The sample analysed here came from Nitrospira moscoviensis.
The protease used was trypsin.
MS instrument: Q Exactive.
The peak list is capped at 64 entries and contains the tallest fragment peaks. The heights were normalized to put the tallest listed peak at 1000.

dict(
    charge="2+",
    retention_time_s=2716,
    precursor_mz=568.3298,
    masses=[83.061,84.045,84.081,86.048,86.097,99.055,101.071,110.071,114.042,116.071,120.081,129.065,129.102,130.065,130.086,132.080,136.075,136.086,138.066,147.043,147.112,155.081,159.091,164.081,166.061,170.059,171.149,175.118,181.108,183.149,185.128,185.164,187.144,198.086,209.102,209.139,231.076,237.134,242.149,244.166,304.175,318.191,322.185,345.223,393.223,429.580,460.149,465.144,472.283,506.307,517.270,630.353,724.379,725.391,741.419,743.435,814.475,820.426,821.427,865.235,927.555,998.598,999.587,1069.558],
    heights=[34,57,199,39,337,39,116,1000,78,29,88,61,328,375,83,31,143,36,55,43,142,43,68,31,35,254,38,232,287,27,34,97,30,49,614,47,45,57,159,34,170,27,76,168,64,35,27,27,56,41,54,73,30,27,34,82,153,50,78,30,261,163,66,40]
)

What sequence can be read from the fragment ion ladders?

The precursor sits at m/z 568.3298 with charge 2+, so the neutral mass is 1134.645 Da.

y series from the C-terminal end, starting value H2O + H+ (19.018):
y1 175.118: +156.100 = R
y3 345.223: +170.105 = a gap consistent with A + V, or G + L/I
y5 517.270: +172.047 = a gap consistent with D + G
y6 630.353: +113.083 = L/I
y7 743.435: +113.082 = L/I
y8 814.475: +71.040 = A
y9 927.555: +113.080 = L/I
y10 998.598: +71.043 = A
Going from the last y ion to the whole peptide (MH+): 137.05 = H

b ladder, read from the N-terminal end, beginning with a proton (1.007):
b2 209.102: +208.095 = a gap consistent with A + H
b3 322.185: +113.083 = L/I
b4 393.223: +71.038 = A
b5 506.307: +113.084 = L/I

Together the steps give HALALL(172.047 Da)(170.105 Da)R, with each open stretch written as its mass. Each L may be isoleucine.

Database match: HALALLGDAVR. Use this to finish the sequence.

GD accounts for the 172.047 gap (calc. 172.048).
AV accounts for the 170.105 gap (calc. 170.106).
Whole peptide: calculated 1134.651 Da, measured 1134.645.

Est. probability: 0.99
Fragment ions: imm L/I 86.097; imm H 110.071; y1 175.118; a2 181.108; internal-AL 185.128; b2 209.102; b3-H2O 304.175; b3 322.185; y3 345.223; b4 393.223; b5 506.307; y5 517.270; y6 630.353; y7 743.435; y8 814.475; y9 927.555; y10 998.598